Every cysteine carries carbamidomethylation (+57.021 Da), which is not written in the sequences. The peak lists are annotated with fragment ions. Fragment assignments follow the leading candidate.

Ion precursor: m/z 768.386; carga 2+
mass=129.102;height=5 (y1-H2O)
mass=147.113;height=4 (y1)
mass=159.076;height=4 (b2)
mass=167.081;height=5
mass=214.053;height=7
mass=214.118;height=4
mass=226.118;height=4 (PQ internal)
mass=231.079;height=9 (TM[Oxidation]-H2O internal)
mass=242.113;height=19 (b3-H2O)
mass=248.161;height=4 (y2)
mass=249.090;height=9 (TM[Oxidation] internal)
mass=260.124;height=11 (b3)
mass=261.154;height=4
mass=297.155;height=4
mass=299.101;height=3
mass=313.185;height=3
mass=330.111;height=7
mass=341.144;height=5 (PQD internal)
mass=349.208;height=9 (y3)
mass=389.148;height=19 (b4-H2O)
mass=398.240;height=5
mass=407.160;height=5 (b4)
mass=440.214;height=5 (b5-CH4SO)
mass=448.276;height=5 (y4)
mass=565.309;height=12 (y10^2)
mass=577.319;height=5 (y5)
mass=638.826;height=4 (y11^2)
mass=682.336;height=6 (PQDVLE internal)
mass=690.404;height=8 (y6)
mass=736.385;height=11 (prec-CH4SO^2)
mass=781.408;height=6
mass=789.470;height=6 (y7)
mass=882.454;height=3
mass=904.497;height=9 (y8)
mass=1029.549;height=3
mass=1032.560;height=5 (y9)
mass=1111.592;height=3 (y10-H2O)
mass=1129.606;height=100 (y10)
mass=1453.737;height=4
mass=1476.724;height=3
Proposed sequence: SATM[Oxidation]PQDVLEVTTK
Estimated confidence: 99%
Formula: C64H110N16O25S | Monoisotopic mass: 1534.7549 Da | Cleavages seen: 12 of 13 | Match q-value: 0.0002 | Protein: ATP-dependent RNA helicase eIF4A (SMACR_00367, A0A8S8ZRD4) | Residues: 204-217 | Species: Sordaria macrospora | Specificity: one end was not made by the enzyme | Residues whose order the peaks leave open: S1-A2

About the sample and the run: Species of origin: Sordaria macrospora. Sample conditions: strain: R19027 (wild type); genotype: wild type; genome: PRJNA391581; material: mycelium; time: 7 days; medium: BMM liquid medium; method: trypsin digestion, pH 8. The peptides result from digestion with trypsin.